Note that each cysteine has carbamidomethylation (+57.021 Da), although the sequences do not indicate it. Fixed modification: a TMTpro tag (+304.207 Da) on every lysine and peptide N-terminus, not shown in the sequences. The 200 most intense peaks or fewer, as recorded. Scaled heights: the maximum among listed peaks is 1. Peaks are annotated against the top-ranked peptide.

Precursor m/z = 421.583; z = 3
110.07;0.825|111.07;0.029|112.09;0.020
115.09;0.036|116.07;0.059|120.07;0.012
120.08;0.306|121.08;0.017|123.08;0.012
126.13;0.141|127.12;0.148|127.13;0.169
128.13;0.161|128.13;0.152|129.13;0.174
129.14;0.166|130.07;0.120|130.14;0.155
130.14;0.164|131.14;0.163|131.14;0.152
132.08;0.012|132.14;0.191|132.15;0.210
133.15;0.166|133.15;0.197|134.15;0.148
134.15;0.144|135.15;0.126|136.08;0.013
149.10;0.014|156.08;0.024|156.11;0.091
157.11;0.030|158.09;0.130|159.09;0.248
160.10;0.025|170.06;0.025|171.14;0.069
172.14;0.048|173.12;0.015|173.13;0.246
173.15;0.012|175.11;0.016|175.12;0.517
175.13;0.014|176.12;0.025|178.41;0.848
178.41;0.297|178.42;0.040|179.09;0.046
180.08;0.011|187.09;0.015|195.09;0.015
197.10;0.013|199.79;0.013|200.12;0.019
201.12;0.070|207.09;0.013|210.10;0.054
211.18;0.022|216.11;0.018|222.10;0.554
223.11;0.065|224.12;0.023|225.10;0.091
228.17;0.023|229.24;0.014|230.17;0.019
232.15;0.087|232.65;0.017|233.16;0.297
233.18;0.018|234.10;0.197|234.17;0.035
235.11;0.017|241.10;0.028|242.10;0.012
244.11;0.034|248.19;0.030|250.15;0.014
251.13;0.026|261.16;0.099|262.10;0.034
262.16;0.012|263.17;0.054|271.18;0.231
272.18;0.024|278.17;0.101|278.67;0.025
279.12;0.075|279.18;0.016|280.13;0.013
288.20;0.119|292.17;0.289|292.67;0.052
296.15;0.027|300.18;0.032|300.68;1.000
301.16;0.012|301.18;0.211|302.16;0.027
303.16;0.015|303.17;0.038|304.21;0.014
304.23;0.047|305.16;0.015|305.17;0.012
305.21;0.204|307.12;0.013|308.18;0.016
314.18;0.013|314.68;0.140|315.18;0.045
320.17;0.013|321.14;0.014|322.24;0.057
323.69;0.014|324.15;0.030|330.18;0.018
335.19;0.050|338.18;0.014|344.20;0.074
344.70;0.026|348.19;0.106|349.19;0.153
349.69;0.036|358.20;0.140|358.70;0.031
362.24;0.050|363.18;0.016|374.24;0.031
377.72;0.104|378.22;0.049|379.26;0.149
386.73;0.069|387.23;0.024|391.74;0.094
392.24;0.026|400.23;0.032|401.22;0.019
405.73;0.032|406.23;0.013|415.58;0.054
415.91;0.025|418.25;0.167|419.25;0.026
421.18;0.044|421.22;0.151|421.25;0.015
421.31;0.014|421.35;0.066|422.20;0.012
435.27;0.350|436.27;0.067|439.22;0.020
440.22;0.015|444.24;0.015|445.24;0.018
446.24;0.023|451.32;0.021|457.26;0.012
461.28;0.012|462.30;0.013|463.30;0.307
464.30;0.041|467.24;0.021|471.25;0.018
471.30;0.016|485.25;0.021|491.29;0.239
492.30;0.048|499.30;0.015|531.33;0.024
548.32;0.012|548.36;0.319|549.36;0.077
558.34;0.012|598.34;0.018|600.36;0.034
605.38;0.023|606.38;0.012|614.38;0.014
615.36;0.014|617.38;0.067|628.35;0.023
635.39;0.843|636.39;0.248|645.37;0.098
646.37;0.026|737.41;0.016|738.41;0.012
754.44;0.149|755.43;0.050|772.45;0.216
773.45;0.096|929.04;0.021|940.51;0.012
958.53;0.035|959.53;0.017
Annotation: y5 635.39; imm(H) 110.07; y1 175.12; y3 435.27; y4 548.36; a1 463.30; imm(F) 120.08; int. LF-CO 233.16; y5 isotope 636.39; imm(W) 159.09; int. SL-CO 173.13; b1 491.29; y2-NH3 271.18; y6 772.45; tag reporter 132.15; tag ion 305.21; tag reporter 133.15; tag reporter 132.14; tag reporter 129.13; tag reporter 127.13; y3-NH3 418.25; tag reporter 129.14; tag reporter 133.15; tag reporter 130.14; tag reporter 131.14; tag reporter 128.13; tag reporter 130.14; b3-H2O 2+ 349.19; tag reporter 128.13; tag reporter 131.14; y6-H2O 754.44; tag reporter 134.15; tag reporter 127.12; tag reporter 134.15; tag reporter 126.13; b2 2+ 314.68; b3 2+ 358.20; y1-NH3 158.09; tag reporter 135.15; y2 288.20; int. SLF 348.19; y6-H2O 2+ 377.72; int. LF 261.16; y6 isotope 773.45; int. HS 225.10; y4 isotope 549.36; int. SL 201.12; y6 2+ 386.73; y3 isotope 436.27; y5-H2O 617.38; prec-H2O 3+ 415.58; y6-H2O isotope 755.43; y6-H2O 2+ isotope 378.22; b1 isotope 492.30; b2 2+ isotope 315.18; a1 isotope 464.30; b3-H2O 2+ isotope 349.69; int. LF-CO isotope 234.17; a2 600.36; b4-H2O 2+ 405.73; b3 2+ isotope 358.70; y1-H2O 157.11; imm(H) isotope 111.07; y3-NH3 isotope 419.25; y1 isotope 176.12; prec-H2O 3+ isotope 415.91; imm(W) isotope 160.10; y4-NH3 531.33; y2-NH3 isotope 272.18; y6 2+ isotope 387.23; b2 628.35; int. HSLF 485.25; imm(R-NH3) 112.09; int. SLF-H2O 330.18; imm(F) isotope 121.08; int. HSL 338.18; int. HSL-H2O 320.17; int. HS-H2O 207.09; b4-H2O 2+ isotope 406.23; int. HS-CO 197.10; int. SLFL 461.28; int. LF isotope 262.16
Possible sequences:
1) WHSLFLR 0.99
PTMs: only the fixed ones
Molecular formula: C55[13C]7H92N14[15N]2O12
Calculated mass: 1261.7256 Da
Intensity explained: 62%
From protein: 3'-5' RNA helicase YTHDC2 (YTHDC2, Q9H6S0)
Species: Homo sapiens
Observed mass: 1261.727 Da
Order not shown by the fragments: none

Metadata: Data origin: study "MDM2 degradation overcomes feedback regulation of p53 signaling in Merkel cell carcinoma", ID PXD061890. Sample organism: Homo sapiens. The enzyme used for digestion was trypsin. Acquisition: HCD on Orbitrap Fusion Lumos.